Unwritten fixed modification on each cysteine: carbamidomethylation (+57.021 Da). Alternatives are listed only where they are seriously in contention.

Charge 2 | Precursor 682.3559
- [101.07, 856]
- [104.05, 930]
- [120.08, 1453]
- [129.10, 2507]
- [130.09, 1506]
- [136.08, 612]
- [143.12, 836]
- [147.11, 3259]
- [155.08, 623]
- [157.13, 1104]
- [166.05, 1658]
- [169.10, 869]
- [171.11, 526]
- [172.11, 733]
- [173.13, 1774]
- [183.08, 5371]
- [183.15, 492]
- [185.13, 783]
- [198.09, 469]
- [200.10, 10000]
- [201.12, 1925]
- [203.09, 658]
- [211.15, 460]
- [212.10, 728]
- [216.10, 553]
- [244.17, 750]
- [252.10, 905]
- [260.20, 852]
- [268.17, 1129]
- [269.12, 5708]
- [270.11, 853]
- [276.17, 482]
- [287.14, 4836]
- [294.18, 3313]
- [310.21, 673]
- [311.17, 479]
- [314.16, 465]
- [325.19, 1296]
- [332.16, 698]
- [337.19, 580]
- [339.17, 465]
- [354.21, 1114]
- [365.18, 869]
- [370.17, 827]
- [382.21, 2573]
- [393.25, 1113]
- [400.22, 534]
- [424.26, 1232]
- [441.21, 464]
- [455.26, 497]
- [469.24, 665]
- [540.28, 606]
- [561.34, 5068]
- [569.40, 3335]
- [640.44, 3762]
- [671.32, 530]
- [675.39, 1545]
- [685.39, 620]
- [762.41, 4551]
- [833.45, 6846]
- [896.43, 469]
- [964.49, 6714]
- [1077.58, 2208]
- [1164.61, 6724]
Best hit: AQSLMASNPAVFK
Confidence: 0.99
Chemical formula: C60H98N16O18S
Precursor mass error: +0.5 ppm
Intensity explained: 78%
Cleavages seen: 10 of 12
Source protein: Urocanate hydratase (UROC1, Q96N76)
Protein positions: 364-376
Organism: Homo sapiens
Neutral mass: 1362.697 Da
Order not shown by the fragments: A1-Q2, P9-A10
Annotation:
* 101.07 = immonium Q
* 104.05 = immonium M
* 120.08 = immonium F
* 129.10 = y_1-H2O
* 130.09 = y_1-NH3
* 143.12 = int AV-CO
* 147.11 = y_1
* 169.10 = int PA
* 171.11 = int AV
* 172.11 = a_2
* 173.13 = int SL-CO
* 183.08 = b_2-NH3
* 198.09 = int QS-H2O
* 200.10 = b_2
* 201.12 = int SL
* 203.09 = int MA
* 212.10 = int NP
* 216.10 = int QS
* 268.17 = int PAV
* 269.12 = b_3-H2O
* 270.11 = b_3-NH3
* 276.17 = y_2-H2O
* 287.14 = b_3
* 294.18 = y_2
* 314.16 = int SLM-H2O
* 332.16 = int SLM
* 370.17 = int ASNP
* 382.21 = b_4-H2O
* 393.25 = y_3
* 400.22 = b_4
* 561.34 = y_5
* 671.32 = b_7-H2O
* 675.39 = y_6
* 762.41 = y_7
* 833.45 = y_8
* 964.49 = y_9
* 1077.58 = y_10
* 1164.61 = y_11

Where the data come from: Biological source: Homo sapiens. Peptides were fragmented with HCD.